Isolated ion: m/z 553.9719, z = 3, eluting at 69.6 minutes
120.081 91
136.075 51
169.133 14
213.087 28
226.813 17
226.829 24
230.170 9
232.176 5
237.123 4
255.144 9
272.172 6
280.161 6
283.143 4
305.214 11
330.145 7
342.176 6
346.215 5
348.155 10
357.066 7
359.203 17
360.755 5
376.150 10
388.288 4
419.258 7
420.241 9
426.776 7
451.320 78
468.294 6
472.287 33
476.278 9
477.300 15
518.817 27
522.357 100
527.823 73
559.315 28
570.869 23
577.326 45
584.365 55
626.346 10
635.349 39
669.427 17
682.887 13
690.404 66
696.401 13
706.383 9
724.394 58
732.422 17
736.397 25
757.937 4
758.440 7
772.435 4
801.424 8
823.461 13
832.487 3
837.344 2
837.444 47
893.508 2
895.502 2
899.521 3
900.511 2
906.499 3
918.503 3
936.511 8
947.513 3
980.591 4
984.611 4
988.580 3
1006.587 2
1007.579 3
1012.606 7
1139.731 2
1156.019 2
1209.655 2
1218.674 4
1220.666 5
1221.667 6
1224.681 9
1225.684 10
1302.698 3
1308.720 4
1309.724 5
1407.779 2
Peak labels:
272.172	y_2
359.203	y_3
472.287	y_4
635.349	y_5
736.397	y_6
837.444	y_7
936.511	y_8
419.258	b_1
476.278	b_2
577.326	b_3
724.394	b_4
823.461	b_5
255.144	y_2-NH3
342.176	y_3-NH3
918.503	y_8-H2O
559.315	b_3-H2O
706.383	b_4-H2O
906.499	b_6-H2O
696.401	a_4
120.081	imm(F)
136.075	imm(Y)
305.214	whole tag
Likeliest peptide: [TMTpro]-NGTFVTTYLSPR (99%)
PTMs: a TMTpro tag on the N-terminus
Formula: C69[13C]7H119N17[15N]2O22
Matched intensity: 40%
Bond coverage: 10 of 11
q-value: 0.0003
Neutral mass: 1658.894 Da
Stretches of unproven order: P11-R12

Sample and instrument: Proteolysis was carried out with trypsin. Instrument: Orbitrap Fusion Lumos.